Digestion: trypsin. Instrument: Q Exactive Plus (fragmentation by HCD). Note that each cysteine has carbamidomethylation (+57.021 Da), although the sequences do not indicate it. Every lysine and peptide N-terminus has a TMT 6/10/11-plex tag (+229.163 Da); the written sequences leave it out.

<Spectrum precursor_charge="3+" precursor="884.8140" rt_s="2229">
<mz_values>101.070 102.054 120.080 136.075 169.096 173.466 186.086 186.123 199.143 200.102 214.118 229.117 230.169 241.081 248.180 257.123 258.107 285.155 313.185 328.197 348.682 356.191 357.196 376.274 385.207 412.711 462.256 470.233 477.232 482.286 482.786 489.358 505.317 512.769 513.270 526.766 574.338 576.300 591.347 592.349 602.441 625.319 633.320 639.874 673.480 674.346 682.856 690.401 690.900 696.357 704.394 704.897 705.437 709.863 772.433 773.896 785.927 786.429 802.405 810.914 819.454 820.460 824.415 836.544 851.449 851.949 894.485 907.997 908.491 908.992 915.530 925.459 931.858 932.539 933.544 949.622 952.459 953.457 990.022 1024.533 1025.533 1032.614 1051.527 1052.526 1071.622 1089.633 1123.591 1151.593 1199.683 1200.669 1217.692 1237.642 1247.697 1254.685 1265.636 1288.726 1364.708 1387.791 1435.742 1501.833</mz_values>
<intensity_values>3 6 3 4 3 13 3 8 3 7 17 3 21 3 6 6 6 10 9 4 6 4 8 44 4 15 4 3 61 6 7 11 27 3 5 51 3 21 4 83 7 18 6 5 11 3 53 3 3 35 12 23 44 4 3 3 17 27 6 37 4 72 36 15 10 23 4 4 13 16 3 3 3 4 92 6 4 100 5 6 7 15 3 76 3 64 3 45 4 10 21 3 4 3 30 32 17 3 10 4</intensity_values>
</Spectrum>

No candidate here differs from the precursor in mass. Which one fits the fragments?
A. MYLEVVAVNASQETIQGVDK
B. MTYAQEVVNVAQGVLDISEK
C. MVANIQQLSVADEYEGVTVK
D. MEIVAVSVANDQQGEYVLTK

MTYAQEVVNVAQGVLDISEK, listed as B.

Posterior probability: 99%
Ions assigned:
101.07 → imm(Q)
102.05 → imm(E)
136.08 → imm(Y)
186.09 → internal QG
186.12 → internal VN-28
199.14 → internal VV
200.10 → internal AQ
214.12 → internal VN
229.12 → internal EV
230.17 → tag ion
257.12 → internal AQG
258.11 → internal QE
285.16 → internal NVA
313.19 → internal VVN
356.19 → internal VAQG
376.27 → y1
385.21 → internal GVLD
462.26 → b2
505.32 → y2
574.34 → y3-18
592.35 → y3
625.32 → b3
696.36 → b4
705.44 → y4
820.46 → y5
824.42 → b5
915.53 → y6-18
925.46 → a6
933.54 → y6
953.46 → b6
1024.53 → a7
1025.53 → a7 13C
1032.61 → y7
1052.53 → b7
1071.62 → y8-18
1089.63 → y8
1151.59 → b8
1199.68 → y9-18
1200.67 → y9-17
1217.69 → y9
1237.64 → a9
1265.64 → b9
1288.73 → y10
1364.71 → b10
1387.79 → y11
1435.74 → b11
1501.83 → y12